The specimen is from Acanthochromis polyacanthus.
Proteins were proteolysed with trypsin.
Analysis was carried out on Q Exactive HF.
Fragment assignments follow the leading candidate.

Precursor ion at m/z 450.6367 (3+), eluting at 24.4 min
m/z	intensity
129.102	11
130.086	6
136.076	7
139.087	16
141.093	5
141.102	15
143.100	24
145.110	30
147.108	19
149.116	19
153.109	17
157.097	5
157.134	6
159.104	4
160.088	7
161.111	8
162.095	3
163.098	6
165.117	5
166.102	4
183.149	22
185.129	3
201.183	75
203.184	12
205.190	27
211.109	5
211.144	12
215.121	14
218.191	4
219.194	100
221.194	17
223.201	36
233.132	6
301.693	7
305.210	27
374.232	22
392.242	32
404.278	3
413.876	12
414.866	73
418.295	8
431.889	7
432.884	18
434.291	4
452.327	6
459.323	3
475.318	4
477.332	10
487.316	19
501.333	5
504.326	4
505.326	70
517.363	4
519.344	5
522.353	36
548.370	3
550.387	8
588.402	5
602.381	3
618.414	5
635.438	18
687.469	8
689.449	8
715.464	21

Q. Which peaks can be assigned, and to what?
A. 505.326 b2, 522.353 y2, 392.242 b1, 305.210 intact tag, 715.464 b4, 487.316 b2-H2O, 635.438 y3, 477.332 a2, 687.469 a4, 618.414 y3-NH3, 434.291 y1-NH3, 602.381 b3

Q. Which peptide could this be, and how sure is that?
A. (itraq8)-SIPILAK(itraq8) (98%)

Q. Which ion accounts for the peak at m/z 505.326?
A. The identity of the m/z 505.326 peak is b2: the first 2 residues (SI), charge 1+.

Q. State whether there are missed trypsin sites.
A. None present.

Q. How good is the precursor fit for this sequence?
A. The error is -1.5 ppm relative to the theoretical m/z of 450.6374.

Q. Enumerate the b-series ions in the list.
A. b1, b2, b3 and b4.